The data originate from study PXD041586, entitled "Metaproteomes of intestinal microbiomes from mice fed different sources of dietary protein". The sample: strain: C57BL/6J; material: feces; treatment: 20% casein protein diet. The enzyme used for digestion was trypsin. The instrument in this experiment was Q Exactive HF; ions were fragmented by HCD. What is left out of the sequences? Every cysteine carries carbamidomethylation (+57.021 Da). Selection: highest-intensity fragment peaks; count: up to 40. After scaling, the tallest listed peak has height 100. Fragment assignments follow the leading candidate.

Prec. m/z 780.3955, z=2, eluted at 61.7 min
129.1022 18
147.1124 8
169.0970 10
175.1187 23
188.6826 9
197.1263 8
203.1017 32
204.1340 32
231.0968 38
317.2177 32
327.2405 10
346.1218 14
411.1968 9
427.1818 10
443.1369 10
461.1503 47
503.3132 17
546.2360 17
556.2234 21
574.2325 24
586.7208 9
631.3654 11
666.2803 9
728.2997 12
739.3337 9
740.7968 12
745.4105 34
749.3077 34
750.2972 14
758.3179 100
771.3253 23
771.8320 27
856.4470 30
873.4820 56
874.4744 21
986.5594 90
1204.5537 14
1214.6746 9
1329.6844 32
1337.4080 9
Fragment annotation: 147.1124 (y(1) +K), 204.1340 (y(2) +G), 317.2177 (y(3) +L), 503.3132 (y(5) +SV), 631.3654 (y(6) +Q), 745.4105 (y(7) +N), 873.4820 (y(8) +Q), 986.5594 (y(9) +I), 1214.6746 (y(11) +DI), 1329.6844 (y(12) +D), 231.0968 (b(2) +TE), 346.1218 (b(3) +D), 461.1503 (b(4) +D), 574.2325 (b(5) +I), 129.1022 (y(1)-H2O), 856.4470 (y(8)-NH3), 443.1369 (b(4)-H2O), 556.2234 (b(5)-H2O), 203.1017 (a(2)), 546.2360 (a(5))
Best hit: TEDDIIQNQSVLGK
ID confidence: fairly high, 90%
Mods: none; Chemical formula: C65H110N18O26; Calculated mass: 1558.7839 Da; Precursor error: -4.8 ppm; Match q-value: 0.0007; Peptide ends: one end was not made by the enzyme; Residues the ladder does not order: T1-E2, S10-V11